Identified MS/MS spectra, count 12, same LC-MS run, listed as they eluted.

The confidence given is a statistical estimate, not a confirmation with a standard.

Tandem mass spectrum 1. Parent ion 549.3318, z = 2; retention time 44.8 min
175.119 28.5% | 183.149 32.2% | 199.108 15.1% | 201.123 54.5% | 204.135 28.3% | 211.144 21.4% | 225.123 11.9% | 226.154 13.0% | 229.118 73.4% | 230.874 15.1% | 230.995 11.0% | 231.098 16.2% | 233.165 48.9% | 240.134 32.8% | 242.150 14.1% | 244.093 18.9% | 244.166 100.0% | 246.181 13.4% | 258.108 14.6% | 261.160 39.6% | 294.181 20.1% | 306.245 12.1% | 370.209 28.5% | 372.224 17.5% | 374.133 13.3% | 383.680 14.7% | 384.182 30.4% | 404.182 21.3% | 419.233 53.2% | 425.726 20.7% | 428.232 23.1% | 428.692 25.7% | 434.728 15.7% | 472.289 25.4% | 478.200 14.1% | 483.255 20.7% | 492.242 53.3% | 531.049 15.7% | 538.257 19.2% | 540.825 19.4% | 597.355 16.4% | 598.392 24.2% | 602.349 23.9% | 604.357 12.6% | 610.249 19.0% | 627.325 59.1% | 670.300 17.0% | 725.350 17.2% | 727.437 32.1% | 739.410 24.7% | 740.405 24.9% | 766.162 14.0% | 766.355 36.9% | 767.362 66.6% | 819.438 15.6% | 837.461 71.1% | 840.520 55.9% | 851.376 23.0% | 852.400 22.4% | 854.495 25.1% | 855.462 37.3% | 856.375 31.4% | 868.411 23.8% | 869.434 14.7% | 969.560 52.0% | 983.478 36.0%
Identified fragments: 226.154 -> y2-H2O | 240.134 -> b2-H2O | 244.166 -> y2 | 372.224 -> y3 | 540.825 -> precursor-NH3++ | 598.392 -> y5 | 727.437 -> y6 | 840.520 -> y7 | 854.495 -> b7 | 969.560 -> y8
First choice: KEIEIIQPK (near certain, 99%)
PTMs: none | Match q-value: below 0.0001

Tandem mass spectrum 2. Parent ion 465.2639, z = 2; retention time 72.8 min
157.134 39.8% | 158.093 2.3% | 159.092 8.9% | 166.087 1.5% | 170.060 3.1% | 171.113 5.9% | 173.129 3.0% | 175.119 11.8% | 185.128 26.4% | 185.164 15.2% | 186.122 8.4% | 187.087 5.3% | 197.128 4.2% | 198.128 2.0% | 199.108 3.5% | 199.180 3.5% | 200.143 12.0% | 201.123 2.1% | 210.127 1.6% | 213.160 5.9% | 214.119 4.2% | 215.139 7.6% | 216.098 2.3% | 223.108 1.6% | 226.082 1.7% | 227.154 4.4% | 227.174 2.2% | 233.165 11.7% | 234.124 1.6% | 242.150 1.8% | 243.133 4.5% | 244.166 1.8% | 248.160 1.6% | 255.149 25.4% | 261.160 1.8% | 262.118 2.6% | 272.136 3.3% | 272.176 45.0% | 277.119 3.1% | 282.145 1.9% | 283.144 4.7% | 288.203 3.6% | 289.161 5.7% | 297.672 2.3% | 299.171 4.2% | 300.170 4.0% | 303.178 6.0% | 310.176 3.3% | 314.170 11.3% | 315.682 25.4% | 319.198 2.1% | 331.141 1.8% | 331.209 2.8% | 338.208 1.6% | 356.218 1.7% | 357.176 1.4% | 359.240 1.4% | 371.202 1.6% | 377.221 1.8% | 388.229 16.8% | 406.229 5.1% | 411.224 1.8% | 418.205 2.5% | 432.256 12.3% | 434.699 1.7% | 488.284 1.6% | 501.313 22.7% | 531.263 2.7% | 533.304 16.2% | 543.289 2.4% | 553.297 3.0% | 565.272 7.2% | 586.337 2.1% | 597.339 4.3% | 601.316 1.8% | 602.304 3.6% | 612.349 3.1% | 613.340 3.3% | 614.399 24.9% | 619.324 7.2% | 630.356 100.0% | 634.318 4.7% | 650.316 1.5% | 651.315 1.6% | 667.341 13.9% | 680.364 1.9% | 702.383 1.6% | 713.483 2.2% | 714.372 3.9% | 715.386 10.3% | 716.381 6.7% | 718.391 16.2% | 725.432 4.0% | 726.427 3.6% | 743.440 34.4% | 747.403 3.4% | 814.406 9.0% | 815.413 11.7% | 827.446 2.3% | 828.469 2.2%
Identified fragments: 158.093 -> y1-NH3 | 159.092 -> W immonium | 175.119 -> y1 | 272.176 -> a2 | 300.170 -> b2 | 315.682 -> y6++ | 331.209 -> y3 | 432.256 -> y4 | 533.304 -> y5 | 612.349 -> y6-H2O | 630.356 -> y6 | 725.432 -> y7-H2O | 743.440 -> y7
First choice: WLPTTVGR (near certain, 99%)
PTMs: none | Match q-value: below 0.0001
Probably mixed in: IFNFSATK (2+, m/z 464.25): 248.160 -> y2 | 261.160 -> b2 | 319.198 -> y3 | 406.229 -> y4 | 553.297 -> y5 | 667.341 -> y6 | 814.406 -> y7

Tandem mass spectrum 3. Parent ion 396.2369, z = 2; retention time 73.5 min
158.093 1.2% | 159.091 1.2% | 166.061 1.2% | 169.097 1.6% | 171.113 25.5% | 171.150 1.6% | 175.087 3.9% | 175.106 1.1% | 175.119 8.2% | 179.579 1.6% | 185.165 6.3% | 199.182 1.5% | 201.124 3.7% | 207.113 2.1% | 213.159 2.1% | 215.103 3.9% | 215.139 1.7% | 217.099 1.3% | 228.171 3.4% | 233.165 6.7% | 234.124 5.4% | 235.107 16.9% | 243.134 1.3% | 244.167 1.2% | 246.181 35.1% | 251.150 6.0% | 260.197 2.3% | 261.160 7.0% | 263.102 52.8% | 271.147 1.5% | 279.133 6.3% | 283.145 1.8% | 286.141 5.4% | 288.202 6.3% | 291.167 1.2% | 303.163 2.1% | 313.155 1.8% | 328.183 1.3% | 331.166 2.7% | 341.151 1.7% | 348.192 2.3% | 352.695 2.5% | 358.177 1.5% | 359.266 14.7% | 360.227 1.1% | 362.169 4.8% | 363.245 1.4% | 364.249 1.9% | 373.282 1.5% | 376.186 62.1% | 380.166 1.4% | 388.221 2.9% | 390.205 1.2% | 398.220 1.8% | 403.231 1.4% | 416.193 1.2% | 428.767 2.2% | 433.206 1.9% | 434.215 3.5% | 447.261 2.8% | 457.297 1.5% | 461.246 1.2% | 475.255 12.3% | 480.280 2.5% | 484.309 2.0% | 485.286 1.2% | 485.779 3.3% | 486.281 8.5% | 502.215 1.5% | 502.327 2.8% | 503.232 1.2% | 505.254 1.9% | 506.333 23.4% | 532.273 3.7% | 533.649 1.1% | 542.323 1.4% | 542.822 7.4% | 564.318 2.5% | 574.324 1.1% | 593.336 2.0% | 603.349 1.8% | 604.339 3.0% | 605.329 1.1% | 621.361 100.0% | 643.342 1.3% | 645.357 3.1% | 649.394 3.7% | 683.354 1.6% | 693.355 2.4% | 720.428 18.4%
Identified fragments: 171.113 -> b2 | 185.165 -> int LV-CO | 213.159 -> int LV | 215.103 -> int VD | 228.171 -> y2-H2O | 233.165 -> int FL-CO | 235.107 -> int DF-CO | 246.181 -> y2 | 261.160 -> int FL | 263.102 -> int DF | 286.141 -> b3 | 359.266 -> y3 | 360.227 -> int FLV | 362.169 -> int VDF | 376.186 -> int DFL | 433.206 -> b4 | 475.255 -> int VDFL | 506.333 -> y4 | 603.349 -> y5-H2O | 604.339 -> y5-NH3 | 621.361 -> y5 | 645.357 -> b6 | 720.428 -> y6
First choice: AVDFLVK (near certain, 99%)
PTMs: none | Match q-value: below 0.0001

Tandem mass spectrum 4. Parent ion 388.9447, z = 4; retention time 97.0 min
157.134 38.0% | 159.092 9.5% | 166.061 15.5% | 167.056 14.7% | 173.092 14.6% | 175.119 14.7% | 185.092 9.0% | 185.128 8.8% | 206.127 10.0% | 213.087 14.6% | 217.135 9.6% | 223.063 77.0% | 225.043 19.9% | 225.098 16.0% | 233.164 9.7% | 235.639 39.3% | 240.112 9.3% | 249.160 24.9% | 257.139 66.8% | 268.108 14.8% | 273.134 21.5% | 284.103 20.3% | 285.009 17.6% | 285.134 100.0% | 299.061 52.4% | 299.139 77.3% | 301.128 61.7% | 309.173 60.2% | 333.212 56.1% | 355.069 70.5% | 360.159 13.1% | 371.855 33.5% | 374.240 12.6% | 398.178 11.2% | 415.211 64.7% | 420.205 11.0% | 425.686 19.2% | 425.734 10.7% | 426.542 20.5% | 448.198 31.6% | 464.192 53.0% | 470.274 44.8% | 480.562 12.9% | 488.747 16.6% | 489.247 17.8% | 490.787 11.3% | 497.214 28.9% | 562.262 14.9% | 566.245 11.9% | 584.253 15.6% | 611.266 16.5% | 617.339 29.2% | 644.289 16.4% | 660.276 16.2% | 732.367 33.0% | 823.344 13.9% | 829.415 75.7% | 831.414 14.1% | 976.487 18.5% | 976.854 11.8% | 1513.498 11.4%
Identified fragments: 235.639 -> y4++ | 249.160 -> a2 | 309.173 -> y5++ | 333.212 -> y3 | 371.855 -> y9+++ | 415.211 -> y7++ | 448.198 -> int YHF | 464.192 -> int YYH | 470.274 -> y4 | 480.562 -> y11+++ | 488.747 -> y8++ | 489.247 -> y8++ 13C | 497.214 -> int HFPD | 617.339 -> y5 | 732.367 -> y6 | 829.415 -> y7 | 976.487 -> y8
First choice: IYYHFPDFHSVK (near certain, 99%)
PTMs: none | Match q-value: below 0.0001

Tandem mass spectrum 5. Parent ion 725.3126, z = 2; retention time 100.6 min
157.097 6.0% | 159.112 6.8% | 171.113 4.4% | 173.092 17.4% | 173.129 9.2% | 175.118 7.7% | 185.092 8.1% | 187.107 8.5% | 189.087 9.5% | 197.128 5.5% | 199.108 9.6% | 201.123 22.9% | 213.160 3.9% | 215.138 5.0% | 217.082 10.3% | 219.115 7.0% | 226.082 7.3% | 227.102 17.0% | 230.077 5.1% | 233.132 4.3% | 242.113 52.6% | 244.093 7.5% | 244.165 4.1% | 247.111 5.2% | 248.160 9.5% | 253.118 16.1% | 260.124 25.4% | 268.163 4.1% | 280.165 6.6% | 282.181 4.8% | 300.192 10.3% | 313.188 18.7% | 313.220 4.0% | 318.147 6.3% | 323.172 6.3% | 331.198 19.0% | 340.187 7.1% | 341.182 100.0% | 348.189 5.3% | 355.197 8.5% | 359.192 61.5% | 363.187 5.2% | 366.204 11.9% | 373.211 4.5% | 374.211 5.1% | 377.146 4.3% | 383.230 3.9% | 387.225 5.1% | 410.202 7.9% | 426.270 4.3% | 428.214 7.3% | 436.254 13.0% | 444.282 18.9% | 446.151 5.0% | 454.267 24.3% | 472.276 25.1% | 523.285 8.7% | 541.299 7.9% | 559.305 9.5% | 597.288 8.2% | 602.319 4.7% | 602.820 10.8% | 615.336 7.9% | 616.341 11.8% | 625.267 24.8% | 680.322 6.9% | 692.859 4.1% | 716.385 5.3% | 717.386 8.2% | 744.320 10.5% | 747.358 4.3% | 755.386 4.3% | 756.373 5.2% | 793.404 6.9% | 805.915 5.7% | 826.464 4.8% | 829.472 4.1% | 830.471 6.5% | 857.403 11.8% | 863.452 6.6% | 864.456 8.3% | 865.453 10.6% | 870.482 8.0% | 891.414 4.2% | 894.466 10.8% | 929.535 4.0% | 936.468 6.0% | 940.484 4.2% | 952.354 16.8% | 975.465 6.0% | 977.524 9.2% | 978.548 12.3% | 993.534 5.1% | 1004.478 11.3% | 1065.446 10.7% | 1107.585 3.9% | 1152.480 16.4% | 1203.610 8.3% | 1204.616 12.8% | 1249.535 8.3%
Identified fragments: 189.087 -> a2 | 217.082 -> b2 | 248.160 -> y2 | 363.187 -> y3 | 446.151 -> b4 | 597.288 -> y5 | 680.322 -> y6-CH4SO | 744.320 -> y6 | 793.404 -> y7-CH4SO | 857.403 -> y7 | 1004.478 -> y8
First choice: TDNDFLM(+15.99)YADTK (very likely, 90%)
PTMs: oxidation on M7 | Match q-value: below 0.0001

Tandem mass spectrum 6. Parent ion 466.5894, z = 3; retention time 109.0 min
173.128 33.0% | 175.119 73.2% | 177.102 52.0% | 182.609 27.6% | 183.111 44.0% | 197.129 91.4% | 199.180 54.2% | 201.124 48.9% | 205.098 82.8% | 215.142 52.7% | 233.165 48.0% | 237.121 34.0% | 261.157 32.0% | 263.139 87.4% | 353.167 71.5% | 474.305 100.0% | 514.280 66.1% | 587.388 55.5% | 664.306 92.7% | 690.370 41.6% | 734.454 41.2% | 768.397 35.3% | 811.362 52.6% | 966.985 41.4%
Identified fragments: 175.119 -> y1 | 474.305 -> y4 | 587.388 -> y5 | 664.306 -> b5 | 734.454 -> y6
First choice: RDQTYFLSLVR (very likely, 90%)
PTMs: none | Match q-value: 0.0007

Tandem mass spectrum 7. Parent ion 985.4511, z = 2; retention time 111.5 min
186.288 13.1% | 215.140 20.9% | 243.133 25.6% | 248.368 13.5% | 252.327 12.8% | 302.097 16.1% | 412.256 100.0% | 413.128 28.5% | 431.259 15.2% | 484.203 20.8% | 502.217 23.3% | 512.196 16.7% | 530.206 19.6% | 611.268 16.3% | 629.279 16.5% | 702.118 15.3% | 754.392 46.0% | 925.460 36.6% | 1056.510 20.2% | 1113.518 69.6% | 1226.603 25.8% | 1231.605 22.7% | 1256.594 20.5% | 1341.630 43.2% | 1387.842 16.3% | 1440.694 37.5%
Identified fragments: 302.097 -> int GED | 412.256 -> y4 | 413.128 -> b4-H2O | 502.217 -> a5 | 512.196 -> b5-H2O | 530.206 -> b5 | 611.268 -> b6-H2O | 629.279 -> b6 | 754.392 -> y7 | 925.460 -> y9 | 1113.518 -> y11 | 1226.603 -> y12 | 1341.630 -> y13 | 1440.694 -> y14
First choice: EGEDVVDLGMGNPNMPPAK (very likely, 90%)
PTMs: none | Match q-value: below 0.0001

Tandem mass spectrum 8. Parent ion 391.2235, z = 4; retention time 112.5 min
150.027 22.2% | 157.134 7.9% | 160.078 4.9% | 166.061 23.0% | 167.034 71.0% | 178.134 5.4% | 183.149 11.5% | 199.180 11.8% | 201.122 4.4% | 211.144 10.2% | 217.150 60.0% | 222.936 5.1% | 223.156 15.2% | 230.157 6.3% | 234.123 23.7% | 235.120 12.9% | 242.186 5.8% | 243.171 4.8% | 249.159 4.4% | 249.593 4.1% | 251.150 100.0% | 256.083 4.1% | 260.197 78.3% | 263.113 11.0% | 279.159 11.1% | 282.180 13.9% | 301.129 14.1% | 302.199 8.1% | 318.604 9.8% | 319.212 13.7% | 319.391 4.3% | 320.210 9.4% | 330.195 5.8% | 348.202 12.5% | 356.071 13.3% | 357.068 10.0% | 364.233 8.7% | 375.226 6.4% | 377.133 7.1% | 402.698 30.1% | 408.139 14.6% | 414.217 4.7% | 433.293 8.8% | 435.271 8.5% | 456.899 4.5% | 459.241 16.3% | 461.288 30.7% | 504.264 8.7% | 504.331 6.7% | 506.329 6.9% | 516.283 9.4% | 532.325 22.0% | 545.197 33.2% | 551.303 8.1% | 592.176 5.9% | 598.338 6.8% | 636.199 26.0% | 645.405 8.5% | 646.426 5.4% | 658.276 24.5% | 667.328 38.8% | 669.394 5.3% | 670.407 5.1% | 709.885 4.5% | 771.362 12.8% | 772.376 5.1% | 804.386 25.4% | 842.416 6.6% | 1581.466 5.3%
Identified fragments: 223.156 -> a2 | 242.186 -> y2-H2O | 243.171 -> y2-NH3 | 251.150 -> b2 | 260.197 -> y2 | 282.180 -> int PLA | 320.210 -> a3 | 330.195 -> b3-H2O | 348.202 -> b3 | 364.233 -> int LLH | 375.226 -> y3 | 402.698 -> y6++ | 408.139 -> int YED | 414.217 -> int LHY | 433.293 -> a4 | 435.271 -> int ALLH | 459.241 -> y7++ | 461.288 -> b4 | 504.264 -> y4 | 504.331 -> a5 | 532.325 -> b5 | 545.197 -> int HYED | 551.303 -> y9++ | 645.405 -> b6 | 667.328 -> y5 | 804.386 -> y6
First choice: IHPLALLHYEDLK (near certain, 99%)
PTMs: none | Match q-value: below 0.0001

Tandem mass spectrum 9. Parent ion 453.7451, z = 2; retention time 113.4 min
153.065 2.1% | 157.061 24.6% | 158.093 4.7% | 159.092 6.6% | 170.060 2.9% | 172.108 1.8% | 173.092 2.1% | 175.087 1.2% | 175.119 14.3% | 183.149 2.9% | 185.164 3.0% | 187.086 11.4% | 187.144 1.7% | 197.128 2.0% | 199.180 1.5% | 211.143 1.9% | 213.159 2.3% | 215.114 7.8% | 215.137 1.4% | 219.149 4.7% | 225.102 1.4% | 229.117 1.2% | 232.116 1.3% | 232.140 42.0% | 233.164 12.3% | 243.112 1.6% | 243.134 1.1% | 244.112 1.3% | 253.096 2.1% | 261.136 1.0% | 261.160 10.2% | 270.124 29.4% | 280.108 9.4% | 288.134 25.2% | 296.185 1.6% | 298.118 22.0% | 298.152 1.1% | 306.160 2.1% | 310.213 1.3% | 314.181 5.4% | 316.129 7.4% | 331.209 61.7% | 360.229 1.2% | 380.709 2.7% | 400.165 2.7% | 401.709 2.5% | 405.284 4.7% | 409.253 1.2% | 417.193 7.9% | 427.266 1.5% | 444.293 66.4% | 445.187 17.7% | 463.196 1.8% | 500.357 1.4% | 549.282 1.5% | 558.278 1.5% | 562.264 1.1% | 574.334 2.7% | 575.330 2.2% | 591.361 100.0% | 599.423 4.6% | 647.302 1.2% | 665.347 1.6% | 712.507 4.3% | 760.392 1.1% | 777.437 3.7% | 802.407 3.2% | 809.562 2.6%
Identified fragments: 158.093 -> y1-NH3 | 159.092 -> W immonium | 175.119 -> y1 | 185.164 -> int LV-CO | 213.159 -> int LV | 215.114 -> y2-NH3 | 232.140 -> y2 | 233.164 -> int FL-CO | 261.160 -> int FL | 288.134 -> a2 | 296.185 -> y5++ | 298.118 -> b2-H2O | 314.181 -> y3-NH3 | 316.129 -> b2 | 331.209 -> y3 | 360.229 -> int FLV | 380.709 -> y6-NH3++ | 427.266 -> y4-NH3 | 444.293 -> y4 | 445.187 -> b3-H2O | 463.196 -> b3 | 574.334 -> y5-NH3 | 591.361 -> y5 | 777.437 -> y6
First choice: EWFLVGR (near certain, 99%)
PTMs: none | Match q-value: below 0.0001

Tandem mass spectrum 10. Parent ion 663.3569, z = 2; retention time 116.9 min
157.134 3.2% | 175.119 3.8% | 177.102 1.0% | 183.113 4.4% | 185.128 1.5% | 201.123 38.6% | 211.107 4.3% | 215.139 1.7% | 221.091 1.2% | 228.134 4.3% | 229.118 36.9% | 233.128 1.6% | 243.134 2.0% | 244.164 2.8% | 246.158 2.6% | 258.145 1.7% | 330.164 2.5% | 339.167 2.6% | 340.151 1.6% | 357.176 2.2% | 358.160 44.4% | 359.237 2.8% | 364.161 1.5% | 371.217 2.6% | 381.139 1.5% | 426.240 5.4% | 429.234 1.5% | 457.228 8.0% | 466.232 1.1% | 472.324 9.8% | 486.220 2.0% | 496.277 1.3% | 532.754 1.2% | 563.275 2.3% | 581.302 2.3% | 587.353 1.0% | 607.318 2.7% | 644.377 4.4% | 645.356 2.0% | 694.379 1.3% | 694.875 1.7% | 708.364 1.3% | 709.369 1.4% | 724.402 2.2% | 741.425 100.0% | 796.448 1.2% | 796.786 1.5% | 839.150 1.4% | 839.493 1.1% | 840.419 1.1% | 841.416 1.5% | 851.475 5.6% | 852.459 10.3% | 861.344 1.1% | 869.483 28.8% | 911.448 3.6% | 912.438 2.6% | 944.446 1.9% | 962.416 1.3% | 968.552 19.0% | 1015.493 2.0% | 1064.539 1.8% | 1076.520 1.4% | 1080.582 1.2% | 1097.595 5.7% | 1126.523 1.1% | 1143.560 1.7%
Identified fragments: 157.134 -> int LA-CO | 175.119 -> y1 | 185.128 -> int LA | 201.123 -> a2 | 211.107 -> b2-H2O | 215.139 -> int LE-CO | 228.134 -> int VQ | 229.118 -> b2 | 243.134 -> int LE | 246.158 -> y2 | 330.164 -> a3 | 339.167 -> int EVQ-H2O | 340.151 -> b3-H2O | 357.176 -> int EVQ | 358.160 -> b3 | 359.237 -> y3 | 371.217 -> y7++ | 426.240 -> y8-H2O++ | 429.234 -> a4 | 457.228 -> b4 | 472.324 -> y4 | 496.277 -> int PGDIL | 587.353 -> y5 | 644.377 -> y6 | 724.402 -> y7-NH3 | 741.425 -> y7 | 851.475 -> y8-H2O | 852.459 -> y8-NH3 | 869.483 -> y8 | 968.552 -> y9 | 1097.595 -> y10
First choice: DLEVQPGDILAR (near certain, 99%)
PTMs: none | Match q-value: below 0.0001

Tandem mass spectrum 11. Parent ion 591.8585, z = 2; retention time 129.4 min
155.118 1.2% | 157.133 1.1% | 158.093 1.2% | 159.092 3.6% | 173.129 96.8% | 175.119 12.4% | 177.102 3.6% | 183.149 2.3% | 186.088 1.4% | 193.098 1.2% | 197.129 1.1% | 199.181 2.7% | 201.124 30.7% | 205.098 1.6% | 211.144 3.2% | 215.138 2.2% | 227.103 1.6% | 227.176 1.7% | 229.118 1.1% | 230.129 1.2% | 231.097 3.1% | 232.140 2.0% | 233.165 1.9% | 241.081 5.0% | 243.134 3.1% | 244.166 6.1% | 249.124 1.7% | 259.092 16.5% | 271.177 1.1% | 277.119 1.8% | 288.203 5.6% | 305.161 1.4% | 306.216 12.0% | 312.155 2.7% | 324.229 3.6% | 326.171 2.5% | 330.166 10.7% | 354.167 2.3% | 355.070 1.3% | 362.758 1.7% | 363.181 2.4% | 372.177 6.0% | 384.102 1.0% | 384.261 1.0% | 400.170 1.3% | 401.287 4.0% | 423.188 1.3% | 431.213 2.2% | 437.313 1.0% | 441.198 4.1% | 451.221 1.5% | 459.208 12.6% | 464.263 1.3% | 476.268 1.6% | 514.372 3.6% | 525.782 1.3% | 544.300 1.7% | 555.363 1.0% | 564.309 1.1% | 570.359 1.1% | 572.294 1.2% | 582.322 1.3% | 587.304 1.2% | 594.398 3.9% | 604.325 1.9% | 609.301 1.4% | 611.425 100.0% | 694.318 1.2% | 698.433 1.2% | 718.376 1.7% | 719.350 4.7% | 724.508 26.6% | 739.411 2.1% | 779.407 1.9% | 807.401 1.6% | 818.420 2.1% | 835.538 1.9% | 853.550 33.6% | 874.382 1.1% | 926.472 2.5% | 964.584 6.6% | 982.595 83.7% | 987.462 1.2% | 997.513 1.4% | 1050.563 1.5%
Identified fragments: 158.093 -> y1-NH3 | 173.129 -> a2 | 175.119 -> y1 | 183.149 -> int LP-CO | 199.181 -> int LI-CO | 201.124 -> b2 | 211.144 -> int LP | 215.138 -> int IE-CO | 227.176 -> int LI | 231.097 -> int EE-CO | 241.081 -> int EE-H2O | 243.134 -> int IE | 259.092 -> int EE | 271.177 -> y2-NH3 | 288.203 -> y2 | 306.216 -> y5++ | 312.155 -> b3-H2O | 324.229 -> int LPL | 330.166 -> b3 | 354.167 -> int IEE-H2O | 362.758 -> y6++ | 372.177 -> int IEE | 384.261 -> y3-NH3 | 401.287 -> y3 | 431.213 -> a4 | 437.313 -> int LPLI | 441.198 -> b4-H2O | 459.208 -> b4 | 514.372 -> y4 | 544.300 -> a5 | 572.294 -> b5 | 594.398 -> y5-NH3 | 611.425 -> y5 | 724.508 -> y6 | 835.538 -> y7-H2O | 853.550 -> y7 | 964.584 -> y8-H2O | 982.595 -> y8
First choice: SIEELPLILR (near certain, 99%)
PTMs: none | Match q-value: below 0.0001

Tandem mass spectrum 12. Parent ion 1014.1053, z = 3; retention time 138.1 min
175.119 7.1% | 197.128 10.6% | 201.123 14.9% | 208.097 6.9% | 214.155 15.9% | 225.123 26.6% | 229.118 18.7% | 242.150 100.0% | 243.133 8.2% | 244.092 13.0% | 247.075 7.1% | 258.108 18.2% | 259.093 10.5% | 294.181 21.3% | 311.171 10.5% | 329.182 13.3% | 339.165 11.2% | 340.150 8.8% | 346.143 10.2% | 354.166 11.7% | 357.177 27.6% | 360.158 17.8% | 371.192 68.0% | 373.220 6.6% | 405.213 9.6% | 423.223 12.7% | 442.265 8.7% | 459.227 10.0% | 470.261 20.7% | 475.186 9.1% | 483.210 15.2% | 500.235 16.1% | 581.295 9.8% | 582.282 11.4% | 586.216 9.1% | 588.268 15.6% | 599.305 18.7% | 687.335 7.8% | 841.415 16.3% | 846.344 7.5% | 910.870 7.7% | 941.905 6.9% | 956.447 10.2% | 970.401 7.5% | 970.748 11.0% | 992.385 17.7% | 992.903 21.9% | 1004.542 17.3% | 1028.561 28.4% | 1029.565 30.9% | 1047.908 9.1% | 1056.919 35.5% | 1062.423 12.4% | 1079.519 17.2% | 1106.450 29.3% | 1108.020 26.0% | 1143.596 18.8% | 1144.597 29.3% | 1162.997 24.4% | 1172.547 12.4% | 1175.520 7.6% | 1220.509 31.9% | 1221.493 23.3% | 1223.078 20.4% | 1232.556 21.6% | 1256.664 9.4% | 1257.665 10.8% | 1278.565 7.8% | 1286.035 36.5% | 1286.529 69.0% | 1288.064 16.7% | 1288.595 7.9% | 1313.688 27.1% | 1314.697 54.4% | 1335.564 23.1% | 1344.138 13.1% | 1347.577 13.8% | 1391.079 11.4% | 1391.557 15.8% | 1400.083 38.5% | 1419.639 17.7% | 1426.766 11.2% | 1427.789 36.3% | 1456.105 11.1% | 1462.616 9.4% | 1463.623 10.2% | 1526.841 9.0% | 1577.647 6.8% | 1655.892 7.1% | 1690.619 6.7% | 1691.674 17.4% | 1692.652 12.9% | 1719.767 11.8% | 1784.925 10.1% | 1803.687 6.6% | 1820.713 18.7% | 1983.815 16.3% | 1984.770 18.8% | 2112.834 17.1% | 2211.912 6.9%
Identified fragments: 201.123 -> int EV-CO | 214.155 -> a2 | 225.123 -> b2-NH3 | 229.118 -> int EV | 242.150 -> b2 | 244.092 -> int EN | 247.075 -> int MD | 258.108 -> int QE | 294.181 -> y2 | 339.165 -> int QEV-H2O | 346.143 -> int VMD | 354.166 -> b3-NH3 | 357.177 -> int QEV | 360.158 -> int EVM | 371.192 -> b3 | 405.213 -> y3-H2O | 423.223 -> y3 | 442.265 -> a4 | 459.227 -> int VMDL | 470.261 -> b4 | 475.186 -> int EVMD | 841.415 -> y6 | 846.344 -> y13++ | 910.870 -> y14++ | 956.447 -> y7 | 992.385 -> y15++ | 1047.908 -> y16-H2O++ | 1056.919 -> y16++ | 1106.450 -> y17++ | 1162.997 -> y18++ | 1220.509 -> y19++ | 1232.556 -> y9 | 1286.035 -> y20++ | 1286.529 -> y20++ 13C | 1335.564 -> y21++ | 1347.577 -> y10 | 1391.079 -> y22-H2O++ | 1391.557 -> y22-NH3++ | 1400.083 -> y22++ | 1462.616 -> y11 | 1463.623 -> y11 13C | 1577.647 -> y12 | 1691.674 -> y13 | 1803.687 -> y14-NH3 | 1820.713 -> y14 | 1983.815 -> y15 | 2112.834 -> y16 | 2211.912 -> y17
First choice: IQEVMDLVEYENDDDFEDRFDEFK (near certain, 99%)
PTMs: none | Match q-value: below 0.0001
Probably mixed in: QIEEVLGLDPEEAILASAK (2+, m/z 1013.04): 500.235 -> b4 | 599.305 -> b5 | 1028.561 -> y10 | 1143.596 -> y11 | 1256.664 -> y12 | 1313.688 -> y13

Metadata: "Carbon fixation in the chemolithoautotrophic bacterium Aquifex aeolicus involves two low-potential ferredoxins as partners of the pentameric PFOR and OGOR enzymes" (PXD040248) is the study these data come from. This sample is of Aquifex aeolicus origin. The protein sample was treated with trypsin for digestion. Setup: Q Exactive, HCD.